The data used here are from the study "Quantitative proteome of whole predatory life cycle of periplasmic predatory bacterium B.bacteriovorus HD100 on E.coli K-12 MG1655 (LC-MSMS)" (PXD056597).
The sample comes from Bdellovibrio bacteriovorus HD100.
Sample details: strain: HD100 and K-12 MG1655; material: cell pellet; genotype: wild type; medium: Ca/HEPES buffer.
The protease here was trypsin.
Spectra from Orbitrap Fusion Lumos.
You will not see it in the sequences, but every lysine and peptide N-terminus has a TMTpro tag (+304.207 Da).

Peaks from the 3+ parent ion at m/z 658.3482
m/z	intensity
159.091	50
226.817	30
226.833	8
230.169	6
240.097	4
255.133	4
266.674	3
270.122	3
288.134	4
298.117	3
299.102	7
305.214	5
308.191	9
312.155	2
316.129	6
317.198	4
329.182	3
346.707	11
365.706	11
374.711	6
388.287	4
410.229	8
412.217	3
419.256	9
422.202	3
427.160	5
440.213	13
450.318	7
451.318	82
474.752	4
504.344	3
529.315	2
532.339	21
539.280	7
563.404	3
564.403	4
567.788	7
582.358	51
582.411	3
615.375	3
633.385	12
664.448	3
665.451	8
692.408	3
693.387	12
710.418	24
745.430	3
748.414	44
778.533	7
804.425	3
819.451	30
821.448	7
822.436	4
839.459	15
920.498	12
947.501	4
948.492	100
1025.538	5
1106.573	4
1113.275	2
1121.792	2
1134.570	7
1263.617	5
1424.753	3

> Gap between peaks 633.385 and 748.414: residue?
The separation is 115.029, consistent with aspartate (D) at residue mass 115.027.

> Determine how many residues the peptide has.
Length: 12 residues.

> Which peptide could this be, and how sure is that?
GGLTDAEWEQMK (0.99)

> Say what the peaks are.
159.09 imm W, 288.13 int(EW-CO), 298.12 int(EW-H2O), 305.21 whole tag, 316.13 int(EW), 419.26 b2, 451.32 y1, 504.34 a3, 532.34 b3, 582.36 y2, 615.38 b4-H2O, 633.39 b4, 692.41 y3-H2O, 693.39 y3-NH3, 710.42 y3, 748.41 b5, 819.45 b6, 821.45 y4-H2O, 822.44 y4-NH3, 839.46 y4, 920.50 a7, 948.49 b7, 1025.54 y5, 1106.57 a8, 1134.57 b8, 1263.62 b9

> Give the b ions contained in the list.
b2, b3, b4, b5, b6, b7, b8 and b9.